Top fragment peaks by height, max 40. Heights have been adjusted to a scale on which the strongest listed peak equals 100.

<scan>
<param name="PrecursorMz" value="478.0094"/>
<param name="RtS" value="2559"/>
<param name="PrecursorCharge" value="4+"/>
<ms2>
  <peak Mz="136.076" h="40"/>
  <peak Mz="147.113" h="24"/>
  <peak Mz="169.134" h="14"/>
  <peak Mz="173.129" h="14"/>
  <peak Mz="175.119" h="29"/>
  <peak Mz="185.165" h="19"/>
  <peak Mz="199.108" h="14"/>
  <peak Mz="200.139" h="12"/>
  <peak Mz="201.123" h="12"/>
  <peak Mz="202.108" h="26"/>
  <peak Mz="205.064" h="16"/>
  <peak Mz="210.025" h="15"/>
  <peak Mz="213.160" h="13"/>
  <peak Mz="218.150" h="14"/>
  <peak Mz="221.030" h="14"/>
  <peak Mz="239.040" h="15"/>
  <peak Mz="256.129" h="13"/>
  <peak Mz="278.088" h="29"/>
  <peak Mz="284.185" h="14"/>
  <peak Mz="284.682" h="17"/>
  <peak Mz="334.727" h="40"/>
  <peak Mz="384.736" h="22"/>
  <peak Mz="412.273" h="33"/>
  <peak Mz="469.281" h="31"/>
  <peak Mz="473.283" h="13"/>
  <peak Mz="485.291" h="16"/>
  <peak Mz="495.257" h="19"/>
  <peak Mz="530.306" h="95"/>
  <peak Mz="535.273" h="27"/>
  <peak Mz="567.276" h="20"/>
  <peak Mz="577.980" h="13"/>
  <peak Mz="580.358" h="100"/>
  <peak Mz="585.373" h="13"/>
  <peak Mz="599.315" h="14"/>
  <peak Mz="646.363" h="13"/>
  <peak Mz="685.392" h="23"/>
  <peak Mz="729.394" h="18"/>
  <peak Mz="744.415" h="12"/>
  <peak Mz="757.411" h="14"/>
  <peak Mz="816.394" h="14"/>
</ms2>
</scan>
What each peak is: y1 (147.113), a2 (185.165), b2 (213.160), y11-CH4SO++ (535.273), y11++ (567.276), b5 (580.358), y17+++ (599.315)
Top candidate: IVRPNPVGM[Oxidation]LGHM[Oxidation]LGTGK
Confidence in the match: probable, 90%
Mods: oxidation on M9 and oxidation on M13; Chemical formula: C82H141N25O23S2; Calculated mass: 1908.0074 Da; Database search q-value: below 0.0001; Protein: Uncharacterized protein (Esi_0143_0009, D7FKB3); Position in protein: 152-169; Precursor neutral mass: 1908.008 Da; Order not fixed by the main ion series: R3-N5, P6-V7, G8-G17

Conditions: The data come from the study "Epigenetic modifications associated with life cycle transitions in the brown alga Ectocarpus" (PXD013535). Sample species: Ectocarpus siliculosus. Protein cleavage by trypsin. These are HCD spectra acquired on Q Exactive HF-X.